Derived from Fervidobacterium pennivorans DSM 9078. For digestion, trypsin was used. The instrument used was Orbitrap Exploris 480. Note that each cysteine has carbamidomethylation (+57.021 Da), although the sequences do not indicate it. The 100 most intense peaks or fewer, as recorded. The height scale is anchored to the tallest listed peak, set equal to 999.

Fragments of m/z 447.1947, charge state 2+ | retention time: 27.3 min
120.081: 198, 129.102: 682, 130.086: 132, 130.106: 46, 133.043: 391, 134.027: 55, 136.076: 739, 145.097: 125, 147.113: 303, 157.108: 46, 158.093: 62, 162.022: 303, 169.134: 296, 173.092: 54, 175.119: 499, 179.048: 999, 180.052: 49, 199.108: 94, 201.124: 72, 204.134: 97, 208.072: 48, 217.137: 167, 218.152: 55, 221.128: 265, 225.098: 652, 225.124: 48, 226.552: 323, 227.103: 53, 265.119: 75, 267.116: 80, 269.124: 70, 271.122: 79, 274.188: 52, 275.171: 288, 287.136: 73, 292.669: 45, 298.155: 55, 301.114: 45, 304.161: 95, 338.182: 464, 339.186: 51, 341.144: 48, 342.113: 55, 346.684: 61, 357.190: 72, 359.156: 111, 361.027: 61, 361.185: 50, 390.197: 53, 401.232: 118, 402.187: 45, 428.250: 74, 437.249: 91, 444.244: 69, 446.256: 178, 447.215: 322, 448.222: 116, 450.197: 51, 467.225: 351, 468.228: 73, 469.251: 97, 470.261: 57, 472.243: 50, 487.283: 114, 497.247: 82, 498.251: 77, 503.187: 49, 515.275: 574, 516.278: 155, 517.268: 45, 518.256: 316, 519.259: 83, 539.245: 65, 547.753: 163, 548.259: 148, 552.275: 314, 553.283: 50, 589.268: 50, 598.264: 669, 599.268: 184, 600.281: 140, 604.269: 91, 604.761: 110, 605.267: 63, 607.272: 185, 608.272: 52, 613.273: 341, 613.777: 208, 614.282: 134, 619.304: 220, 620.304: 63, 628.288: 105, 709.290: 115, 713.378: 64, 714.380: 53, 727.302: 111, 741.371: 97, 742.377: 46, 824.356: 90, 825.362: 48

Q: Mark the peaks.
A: 179.048 (y1+ +C) | 342.113 (y2+ +Y) | 225.098 (b2+ +SH) | 338.182 (b3+ +I) | 437.249 (b4+ +V) | 552.275 (b5+ +D) | 133.043 (immonium C(cam)) | 136.076 (immonium Y) | 180.052 (y1+ isotope) | 339.186 (b3+ isotope) | 553.283 (b5+ isotope)

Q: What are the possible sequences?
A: {"SHIVDYC": "high, 95%"}